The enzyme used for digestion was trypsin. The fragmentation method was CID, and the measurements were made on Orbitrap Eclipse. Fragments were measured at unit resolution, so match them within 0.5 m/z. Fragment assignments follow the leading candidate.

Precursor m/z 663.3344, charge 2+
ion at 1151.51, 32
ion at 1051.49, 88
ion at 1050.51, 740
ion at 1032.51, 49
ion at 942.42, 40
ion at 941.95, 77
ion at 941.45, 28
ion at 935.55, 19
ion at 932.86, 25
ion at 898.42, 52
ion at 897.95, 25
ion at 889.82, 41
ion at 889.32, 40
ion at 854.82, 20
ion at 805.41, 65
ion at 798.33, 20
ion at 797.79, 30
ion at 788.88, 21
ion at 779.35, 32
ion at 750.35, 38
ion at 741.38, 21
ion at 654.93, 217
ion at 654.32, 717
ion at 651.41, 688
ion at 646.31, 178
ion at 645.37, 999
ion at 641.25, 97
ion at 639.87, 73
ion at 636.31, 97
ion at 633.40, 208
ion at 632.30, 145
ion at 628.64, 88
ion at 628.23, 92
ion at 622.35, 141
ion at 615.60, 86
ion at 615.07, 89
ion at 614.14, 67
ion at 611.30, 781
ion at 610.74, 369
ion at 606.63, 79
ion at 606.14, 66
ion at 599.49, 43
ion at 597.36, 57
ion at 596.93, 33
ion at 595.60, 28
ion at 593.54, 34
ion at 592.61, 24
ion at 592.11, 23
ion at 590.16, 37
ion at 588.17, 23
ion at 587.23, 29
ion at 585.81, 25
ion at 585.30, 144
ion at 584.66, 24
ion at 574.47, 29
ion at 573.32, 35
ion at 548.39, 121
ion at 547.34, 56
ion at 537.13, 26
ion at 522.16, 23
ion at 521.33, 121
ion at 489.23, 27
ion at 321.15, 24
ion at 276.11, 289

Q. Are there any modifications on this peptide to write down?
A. Yes. Mods: a TMTpro tag on the N-terminus.

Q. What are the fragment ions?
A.
| m/z | ion |
|---|---|
| 276.11 | y2 +TR |
| 547.34 | y4 +RD |
| 805.41 | y6 +EE |
| 521.33 | b2 +(tmtpro)-TD |
| 779.35 | b4 +EE |
| 935.55 | b5 +R |
| 1050.51 | b6 +D |
| 1151.51 | b7 +T |
| 632.30 | b3-H2O |
| 1032.51 | b6-H2O |
| 622.35 | a3 |
| 654.32 | parent-H2O++ |
| 522.16 | b2 13C |
| 1051.49 | b6 13C |

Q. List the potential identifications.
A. (tmtpro)-TDEERDTR - 0.90

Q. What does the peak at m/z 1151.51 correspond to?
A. Assignment for m/z 1151.51: b7, i.e. the first 7 residues (TDEERDT), charge 1+.

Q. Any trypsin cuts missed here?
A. missed=1; after R5.